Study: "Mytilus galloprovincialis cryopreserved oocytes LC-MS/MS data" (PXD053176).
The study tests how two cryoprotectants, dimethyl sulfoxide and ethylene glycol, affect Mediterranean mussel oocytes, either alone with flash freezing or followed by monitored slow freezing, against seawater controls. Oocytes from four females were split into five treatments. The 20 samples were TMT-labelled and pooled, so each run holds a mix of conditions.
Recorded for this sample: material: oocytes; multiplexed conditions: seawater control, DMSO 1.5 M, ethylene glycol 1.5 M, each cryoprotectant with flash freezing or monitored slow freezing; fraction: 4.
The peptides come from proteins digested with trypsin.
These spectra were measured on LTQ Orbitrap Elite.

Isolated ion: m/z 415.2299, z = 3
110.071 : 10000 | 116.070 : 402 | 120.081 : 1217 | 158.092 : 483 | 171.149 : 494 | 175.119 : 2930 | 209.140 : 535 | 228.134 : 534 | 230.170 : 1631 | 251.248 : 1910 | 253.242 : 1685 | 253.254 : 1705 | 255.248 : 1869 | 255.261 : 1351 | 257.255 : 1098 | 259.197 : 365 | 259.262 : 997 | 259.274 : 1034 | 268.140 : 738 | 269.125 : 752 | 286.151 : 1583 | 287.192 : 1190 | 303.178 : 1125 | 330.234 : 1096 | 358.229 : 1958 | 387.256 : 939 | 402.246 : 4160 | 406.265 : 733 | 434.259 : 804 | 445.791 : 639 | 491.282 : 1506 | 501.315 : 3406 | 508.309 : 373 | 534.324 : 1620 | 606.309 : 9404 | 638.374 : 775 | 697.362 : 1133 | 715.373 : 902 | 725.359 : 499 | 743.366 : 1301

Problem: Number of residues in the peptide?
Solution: 9 residues long.

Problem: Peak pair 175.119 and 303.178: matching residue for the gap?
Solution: It works out to 128.059, which fits glutamine (Q) (residue mass 128.059).

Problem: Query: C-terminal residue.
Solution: Arginine (R)

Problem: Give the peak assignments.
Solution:
m/z 110.071: imm H
m/z 606.309: b4
m/z 402.246: y3
m/z 501.315: y4
m/z 175.119: y1
m/z 230.170: cleaved tag
m/z 286.151: y2-NH3
m/z 491.282: b3
m/z 743.366: b5
m/z 120.081: imm F
m/z 287.192: b1
m/z 303.178: y2
m/z 715.373: a5
m/z 434.259: b2
m/z 638.374: y5
m/z 406.265: a2
m/z 228.134: internal VQ
m/z 725.359: b5-H2O
m/z 158.092: y1-NH3
m/z 259.197: a1

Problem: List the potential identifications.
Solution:
* (tmt)-GFGDHVVQR (99%)